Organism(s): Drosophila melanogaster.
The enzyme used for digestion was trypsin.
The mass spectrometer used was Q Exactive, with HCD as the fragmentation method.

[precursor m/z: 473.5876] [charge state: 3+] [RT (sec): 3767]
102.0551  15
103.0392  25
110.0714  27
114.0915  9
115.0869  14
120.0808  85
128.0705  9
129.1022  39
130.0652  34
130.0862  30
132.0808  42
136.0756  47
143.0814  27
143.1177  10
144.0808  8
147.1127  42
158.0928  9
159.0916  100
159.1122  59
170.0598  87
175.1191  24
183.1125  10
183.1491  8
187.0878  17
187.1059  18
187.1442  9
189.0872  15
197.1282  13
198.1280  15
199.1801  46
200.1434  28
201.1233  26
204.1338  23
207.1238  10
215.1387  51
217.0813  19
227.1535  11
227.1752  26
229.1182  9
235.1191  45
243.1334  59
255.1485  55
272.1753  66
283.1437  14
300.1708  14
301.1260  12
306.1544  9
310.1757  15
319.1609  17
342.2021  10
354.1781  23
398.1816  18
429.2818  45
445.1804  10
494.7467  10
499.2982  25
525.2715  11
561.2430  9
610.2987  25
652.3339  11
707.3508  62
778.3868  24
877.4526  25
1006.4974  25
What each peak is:
147.11: y1
310.18: y2
610.30: y4
707.35: y5
354.18: y5^2+
778.39: y6
877.45: y7
1006.50: y8
300.17: b2
129.10: y1-H2O
130.09: y1-NH3
494.75: y8-H2O^2+
272.18: a2
306.15: internal APH
342.20: internal LEV
398.18: internal PHY
561.24: internal PHYY
102.06: imm. E
110.07: imm. H
136.08: imm. Y
159.09: imm. W
Call: WLLEVAPHYYK
Confidence: 99%
Formula: C71H99N15O16
Intensity explained: 37%
Cleavages seen: 8 of 10
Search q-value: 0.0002
Measured neutral mass: 1417.741 Da
Stretches of unproven order: W1-L2, H8-Y9